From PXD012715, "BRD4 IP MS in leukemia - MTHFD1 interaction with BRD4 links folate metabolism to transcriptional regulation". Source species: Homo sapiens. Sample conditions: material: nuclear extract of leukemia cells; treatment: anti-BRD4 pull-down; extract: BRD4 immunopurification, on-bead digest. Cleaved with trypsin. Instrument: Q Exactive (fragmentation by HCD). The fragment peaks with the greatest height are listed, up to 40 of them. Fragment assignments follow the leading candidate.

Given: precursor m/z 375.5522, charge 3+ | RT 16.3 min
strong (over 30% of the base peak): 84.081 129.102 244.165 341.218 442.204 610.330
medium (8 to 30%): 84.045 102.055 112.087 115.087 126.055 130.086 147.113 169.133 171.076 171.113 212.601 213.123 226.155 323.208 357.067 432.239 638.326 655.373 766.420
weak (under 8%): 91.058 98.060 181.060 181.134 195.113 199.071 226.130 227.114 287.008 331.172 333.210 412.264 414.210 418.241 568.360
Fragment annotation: 84.045 -> imm E-H2O | 84.081 -> imm K-NH3 | 102.055 -> a1 | 112.087 -> imm R-NH3 | 129.102 -> y1-H2O | 130.086 -> y1-NH3 | 147.113 -> y1 | 171.113 -> y3 2+ | 199.071 -> b2-H2O | 226.155 -> y2-H2O | 244.165 -> y2 | 323.208 -> y3-H2O | 331.172 -> int. SSR | 341.218 -> y3 | 432.239 -> b8-H2O 2+ | 442.204 -> b4-H2O | 638.326 -> b6-H2O | 766.420 -> b7-H2O
Plausible peptides:
  ESSRPVKPPK | 90%
PTMs: none
Calculated mass: 1123.6350 Da
Matched intensity: 70%
Cleavages seen: 3 of 9
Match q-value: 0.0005
Protein's organism: Homo sapiens
Order taken from the database: E1-K7